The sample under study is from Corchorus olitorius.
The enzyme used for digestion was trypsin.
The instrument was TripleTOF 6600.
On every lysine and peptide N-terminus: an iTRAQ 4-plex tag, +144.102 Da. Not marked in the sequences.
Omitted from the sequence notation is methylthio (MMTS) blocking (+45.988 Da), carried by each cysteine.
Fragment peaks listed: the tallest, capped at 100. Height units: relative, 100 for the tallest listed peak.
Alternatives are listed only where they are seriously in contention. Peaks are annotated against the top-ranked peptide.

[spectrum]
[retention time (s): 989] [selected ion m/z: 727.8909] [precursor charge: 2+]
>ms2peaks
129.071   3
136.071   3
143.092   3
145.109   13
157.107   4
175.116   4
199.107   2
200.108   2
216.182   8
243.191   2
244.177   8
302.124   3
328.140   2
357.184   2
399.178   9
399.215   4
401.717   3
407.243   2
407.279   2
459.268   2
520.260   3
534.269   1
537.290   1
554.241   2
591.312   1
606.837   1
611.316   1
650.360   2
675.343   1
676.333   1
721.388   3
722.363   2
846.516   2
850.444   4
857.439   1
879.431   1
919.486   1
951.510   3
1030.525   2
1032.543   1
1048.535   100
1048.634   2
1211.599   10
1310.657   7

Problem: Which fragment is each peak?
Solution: 1048.535 y10 | 145.109 intact tag | 1211.599 y11 | 244.177 b1 | 216.182 a1 | 157.107 y1-H2O | 175.116 y1 | 850.444 y8 | 721.388 y7 | 520.260 y5-NH3 | 951.510 y9 | 199.107 int PT | 357.184 y4-NH3 | 407.243 b2 | 650.360 y6 | 1030.525 y10-H2O | 537.290 y5

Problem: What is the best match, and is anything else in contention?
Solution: VYPTEAIYGAAR - confident, 99%

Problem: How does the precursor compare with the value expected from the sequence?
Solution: The theoretical m/z is 727.8916, which gives an error of -1.0 ppm.

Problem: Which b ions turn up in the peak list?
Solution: b1 and b2.

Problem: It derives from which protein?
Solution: beta-fructofuranosidase (COLO4_14132, A0A1R3JTA9), residues 602 to 613.

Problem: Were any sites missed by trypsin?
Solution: None were missed.